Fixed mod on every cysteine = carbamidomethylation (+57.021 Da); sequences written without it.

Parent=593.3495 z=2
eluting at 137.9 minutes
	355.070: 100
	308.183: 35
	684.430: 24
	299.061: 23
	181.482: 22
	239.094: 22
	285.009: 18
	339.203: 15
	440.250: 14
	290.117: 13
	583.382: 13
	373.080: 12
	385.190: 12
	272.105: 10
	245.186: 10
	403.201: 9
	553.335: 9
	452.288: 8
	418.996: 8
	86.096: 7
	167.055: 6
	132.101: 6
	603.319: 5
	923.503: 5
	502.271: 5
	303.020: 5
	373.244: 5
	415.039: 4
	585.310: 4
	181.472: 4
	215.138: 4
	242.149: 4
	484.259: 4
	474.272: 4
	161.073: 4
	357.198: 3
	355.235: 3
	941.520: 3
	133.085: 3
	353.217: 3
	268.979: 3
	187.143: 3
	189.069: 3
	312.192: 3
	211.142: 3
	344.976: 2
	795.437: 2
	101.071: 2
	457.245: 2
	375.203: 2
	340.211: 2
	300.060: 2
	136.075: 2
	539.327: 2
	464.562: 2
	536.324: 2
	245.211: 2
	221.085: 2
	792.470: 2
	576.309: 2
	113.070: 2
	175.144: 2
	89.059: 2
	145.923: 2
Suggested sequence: GMTLVTPLQLL, probability 99%
Modified residues: none; Error: +0.5 ppm; Intensity explained: 37%; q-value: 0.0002; From protein: ATP-dependent RNA helicase A (DHX9, Q08211)
Assigned peaks: 86.10 (Imm-L/I); 101.07 (Imm-Q); 132.10 (y1); 161.07 (a2); 189.07 (b2); 245.19 (y2); 272.11 (b3-H2O); 290.12 (b3); 312.19 (int. TPL); 339.20 (int. PLQ); 355.24 (y3-H2O); 373.24 (y3); 375.20 (a4); 385.19 (b4-H2O); 403.20 (b4); 440.25 (int. TPLQ); 452.29 (int. PLQL); 474.27 (a5); 484.26 (b5-H2O); 502.27 (b5); 583.38 (y5); 585.31 (b6-H2O); 603.32 (b6); 684.43 (y6); 795.44 (b8-H2O); 923.50 (b9-H2O); 941.52 (b9)

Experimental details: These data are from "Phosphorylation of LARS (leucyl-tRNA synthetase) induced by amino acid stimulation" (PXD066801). Species sampled: Homo sapiens. Experimental condition: strain: HEK293T; material: cells; genotype: overexpression of FLAG-tagged LARS; extract: anti-FLAG affinity purification, in-gel digest of LARS band. Proteolytic enzyme: trypsin. The spectra were recorded on Orbitrap Eclipse.